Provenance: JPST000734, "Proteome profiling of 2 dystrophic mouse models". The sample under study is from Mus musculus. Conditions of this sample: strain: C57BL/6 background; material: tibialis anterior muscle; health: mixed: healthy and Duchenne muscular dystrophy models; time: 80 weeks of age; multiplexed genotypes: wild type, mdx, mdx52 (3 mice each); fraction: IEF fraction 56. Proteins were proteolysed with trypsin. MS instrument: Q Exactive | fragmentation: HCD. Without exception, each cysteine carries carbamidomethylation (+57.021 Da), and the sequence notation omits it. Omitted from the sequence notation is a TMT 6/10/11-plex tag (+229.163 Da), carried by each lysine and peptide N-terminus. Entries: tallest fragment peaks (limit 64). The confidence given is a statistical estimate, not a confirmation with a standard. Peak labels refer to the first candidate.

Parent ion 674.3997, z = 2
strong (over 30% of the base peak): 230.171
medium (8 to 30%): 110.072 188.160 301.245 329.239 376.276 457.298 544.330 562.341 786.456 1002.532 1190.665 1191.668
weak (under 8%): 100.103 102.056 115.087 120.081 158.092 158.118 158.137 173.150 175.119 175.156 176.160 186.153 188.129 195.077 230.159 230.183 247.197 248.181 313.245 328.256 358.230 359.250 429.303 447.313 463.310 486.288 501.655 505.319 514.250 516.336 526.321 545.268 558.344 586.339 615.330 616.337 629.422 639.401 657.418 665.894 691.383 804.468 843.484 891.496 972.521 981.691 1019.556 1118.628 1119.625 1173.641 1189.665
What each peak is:
102.056,imm E
230.171,cleaved tag
301.245,a1
329.239,b1
359.250,y1-17
376.276,y1
429.303,a2
457.298,b2
505.319,y2
516.336,a3
526.321,b3-18
544.330,b3
562.341,y3
629.422,a4
639.401,b4-18
657.418,b4
691.383,y4
786.456,b5
804.468,y5
843.484,b6
891.496,y6
972.521,b7
1002.532,y7-17
1019.556,y7
Top candidate: VQSLEGEK, probability 0.99
Modified residues: only the fixed ones; Chemical formula: C53[13C]8H104N12[15N]2O19; Theoretical neutral mass: 1346.7811 Da; Precursor mass error: +2.8 ppm; Matched intensity: 67%; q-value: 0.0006; From protein: Microtubule-associated protein 1B (Map1b, P14873); Location: 1766-1773; Precursor neutral mass: 1346.785 Da